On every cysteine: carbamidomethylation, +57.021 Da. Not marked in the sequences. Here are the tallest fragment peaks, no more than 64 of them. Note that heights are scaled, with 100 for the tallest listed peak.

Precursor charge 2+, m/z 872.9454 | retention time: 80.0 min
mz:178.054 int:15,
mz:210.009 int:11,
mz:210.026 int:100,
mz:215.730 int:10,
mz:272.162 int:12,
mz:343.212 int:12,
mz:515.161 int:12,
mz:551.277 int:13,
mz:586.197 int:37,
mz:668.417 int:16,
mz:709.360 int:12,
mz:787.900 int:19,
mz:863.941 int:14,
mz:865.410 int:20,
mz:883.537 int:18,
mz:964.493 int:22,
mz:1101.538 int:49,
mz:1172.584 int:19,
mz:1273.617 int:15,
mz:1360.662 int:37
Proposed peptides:
#1 GITISTAHVEYETPAR (prob. 99%)
Mods: none; Bonds covered: 8 of 15; Neutral mass: 1743.876 Da; Stretches of unproven order: G1-I2, T6-A7, E10-T13, P14-R16
Assignments:
| m/z | ion |
|---|---|
| 272.162 | b3 |
| 343.212 | y3 |
| 551.277 | y9(2+) |
| 787.900 | y14(2+) |
| 863.941 | p-H2O(2+) |
| 865.410 | y7 |
| 964.493 | y8 |
| 1101.538 | y9 |
| 1273.617 | y11 |
| 1360.662 | y12 |

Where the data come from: Protease: trypsin. The instrument was Q Exactive.